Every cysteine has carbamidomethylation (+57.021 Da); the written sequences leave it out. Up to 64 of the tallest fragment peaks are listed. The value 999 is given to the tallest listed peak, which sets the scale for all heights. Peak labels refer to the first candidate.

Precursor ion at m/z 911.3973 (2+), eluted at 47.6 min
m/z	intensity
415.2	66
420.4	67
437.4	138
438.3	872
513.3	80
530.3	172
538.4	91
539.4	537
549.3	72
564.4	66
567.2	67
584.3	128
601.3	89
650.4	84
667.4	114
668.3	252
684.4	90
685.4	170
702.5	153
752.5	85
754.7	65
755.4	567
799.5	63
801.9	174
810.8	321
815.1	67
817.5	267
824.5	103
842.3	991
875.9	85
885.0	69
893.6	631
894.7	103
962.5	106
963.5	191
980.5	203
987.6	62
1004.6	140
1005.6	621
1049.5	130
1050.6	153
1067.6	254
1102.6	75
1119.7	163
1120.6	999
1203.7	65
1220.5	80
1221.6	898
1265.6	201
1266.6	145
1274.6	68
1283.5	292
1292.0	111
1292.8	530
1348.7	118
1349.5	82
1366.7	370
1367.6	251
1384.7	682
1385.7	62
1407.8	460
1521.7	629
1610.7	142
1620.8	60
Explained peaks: y4 438.3 | y5 539.4 | y6 668.3 | y7 755.4 | y8 842.3 | y9 1005.6 | y10 1120.6 | y11 1221.6 | y12 1292.8 | y13 1407.8 | y14 1521.7 | y15 1620.8 | y15++ 810.8 | b4 415.2 | b5 530.3 | b6 601.3 | b7 702.5 | b8 817.5 | b9 980.5 | b10 1067.6 | b12 1283.5 | b13 1384.7 | b15 1610.7 | y4-H2O 420.4 | y6-H2O 650.4 | y8-H2O 824.5 | y9-H2O 987.6 | y10-H2O 1102.6 | y11-H2O 1203.7 | y12-H2O 1274.6 | y14-H2O++ 752.5 | y15-H2O++ 801.9 | b5-NH3 513.3 | b6-NH3 584.3 | b7-H2O 684.4 | b7-NH3 685.4 | b8-H2O 799.5 | b9-H2O 962.5 | b9-NH3 963.5 | b10-H2O 1049.5 | b12-H2O 1265.6 | b13-H2O 1366.7 | b12-H2O 13C 1266.6 | b13 13C 1385.7
Shortlist:
- SNVNDATDYSSETPEGK[+8.0142] - confident, 99%
Formula: C67[13C]6H112N18[15N]2O34
Matched intensity: 83%
Organism: Staphylococcus aureus
Neutral mass: 1820.780 Da
Residues whose order the peaks leave open: S1-N2, P14-E15, G16-K17

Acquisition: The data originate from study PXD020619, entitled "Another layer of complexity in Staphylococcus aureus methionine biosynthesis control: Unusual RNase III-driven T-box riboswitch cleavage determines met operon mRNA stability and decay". The biological source of the sample is Staphylococcus aureus subsp. aureus str. Newman. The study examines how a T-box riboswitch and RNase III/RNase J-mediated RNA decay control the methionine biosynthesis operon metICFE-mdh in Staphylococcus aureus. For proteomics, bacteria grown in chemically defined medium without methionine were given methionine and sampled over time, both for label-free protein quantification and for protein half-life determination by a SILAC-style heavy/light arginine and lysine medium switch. Digestion protease: trypsin. Frag. method: CID. Fragment tolerance: 0.5 m/z.